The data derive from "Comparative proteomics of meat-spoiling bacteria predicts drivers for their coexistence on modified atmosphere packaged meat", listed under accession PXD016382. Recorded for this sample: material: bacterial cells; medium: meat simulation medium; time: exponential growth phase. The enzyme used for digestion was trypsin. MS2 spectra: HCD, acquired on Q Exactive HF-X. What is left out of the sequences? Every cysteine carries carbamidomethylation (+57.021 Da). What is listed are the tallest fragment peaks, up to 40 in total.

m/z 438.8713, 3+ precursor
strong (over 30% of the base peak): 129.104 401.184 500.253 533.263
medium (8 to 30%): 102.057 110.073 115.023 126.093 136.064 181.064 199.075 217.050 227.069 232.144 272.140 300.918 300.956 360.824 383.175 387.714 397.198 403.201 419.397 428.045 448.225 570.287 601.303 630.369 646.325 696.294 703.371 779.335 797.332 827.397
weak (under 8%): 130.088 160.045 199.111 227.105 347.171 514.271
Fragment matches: 272.140 = y2 +N(-17.03)R | 401.184 = y3 +E | 500.253 = y4 +V | 601.303 = y5 +T | 827.397 = y7 +PE | 383.175 = y3-H2O | 227.069 = b2-H2O | 696.294 = b6-H2O | 102.057 = a1
Top candidate: EDDKPETVEN(-17.03)R
Reliability: favoured, 75%
Observed mass: 1313.592 Da